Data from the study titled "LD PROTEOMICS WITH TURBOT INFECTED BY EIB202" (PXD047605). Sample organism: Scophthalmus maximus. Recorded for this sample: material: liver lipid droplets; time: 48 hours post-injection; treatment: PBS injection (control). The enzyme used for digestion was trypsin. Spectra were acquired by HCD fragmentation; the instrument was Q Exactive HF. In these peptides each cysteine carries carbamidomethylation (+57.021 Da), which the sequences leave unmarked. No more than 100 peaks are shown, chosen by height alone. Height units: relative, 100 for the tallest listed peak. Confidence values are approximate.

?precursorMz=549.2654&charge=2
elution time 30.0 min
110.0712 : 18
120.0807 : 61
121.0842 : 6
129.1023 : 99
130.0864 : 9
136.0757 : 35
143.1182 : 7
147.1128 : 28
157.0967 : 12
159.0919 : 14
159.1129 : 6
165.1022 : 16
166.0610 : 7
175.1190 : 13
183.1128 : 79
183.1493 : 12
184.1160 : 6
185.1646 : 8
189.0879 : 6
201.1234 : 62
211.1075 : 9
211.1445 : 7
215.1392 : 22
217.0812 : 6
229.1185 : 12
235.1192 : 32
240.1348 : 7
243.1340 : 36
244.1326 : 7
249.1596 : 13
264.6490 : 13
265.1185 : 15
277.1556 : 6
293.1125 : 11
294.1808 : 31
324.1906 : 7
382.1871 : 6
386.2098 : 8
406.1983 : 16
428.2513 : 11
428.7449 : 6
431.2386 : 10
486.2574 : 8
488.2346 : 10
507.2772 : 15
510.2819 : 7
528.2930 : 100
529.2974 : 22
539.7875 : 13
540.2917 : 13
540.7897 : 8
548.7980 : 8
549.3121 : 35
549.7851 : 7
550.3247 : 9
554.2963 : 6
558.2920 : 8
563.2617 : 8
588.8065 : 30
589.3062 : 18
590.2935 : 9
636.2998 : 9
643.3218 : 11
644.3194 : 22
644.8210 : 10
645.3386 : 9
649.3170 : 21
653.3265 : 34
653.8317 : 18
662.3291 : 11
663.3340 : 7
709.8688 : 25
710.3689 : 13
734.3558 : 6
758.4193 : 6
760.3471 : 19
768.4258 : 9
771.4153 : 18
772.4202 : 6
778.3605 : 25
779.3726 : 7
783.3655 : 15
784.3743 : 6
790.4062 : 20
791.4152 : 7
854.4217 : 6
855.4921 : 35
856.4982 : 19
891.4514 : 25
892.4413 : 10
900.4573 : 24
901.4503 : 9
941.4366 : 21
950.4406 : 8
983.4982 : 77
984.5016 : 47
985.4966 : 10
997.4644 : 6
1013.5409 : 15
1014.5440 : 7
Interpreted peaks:
147.1128,y1 +K
636.2998,y5
783.3655,y6 +F
941.4366,y8 +SA
157.0967,b2 +GV
244.1326,b3 +S
130.0864,y1-NH3
129.1023,a2
120.0807,F immonium
159.0919,W immonium
121.0842,F immonium M+1
784.3743,y6 M+1
Assignment: GVSAFSTWDK
Certainty: 99%
Alternative assignments: none in contention
PTMs: none
Molecular formula: C50H72N12O16
Monoisotopic mass: 1096.5189 Da
Precursor mass error: -2.4 ppm
Matched intensity: 16%
Cleavages seen: 5 of 9
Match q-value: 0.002
Precursor neutral mass: 1096.516 Da
Residues the ladder does not order: G1-V2, S6-D9
Likely co-fragmented peptide: EVIEYLEKDPHFK, charge 3, m/z 549.62; its peaks: b2 229.1185, y2 294.1808, y3 431.2386, y4 528.2930, y5 643.3218, y6 771.4153, y7 900.4573, y8 1013.5409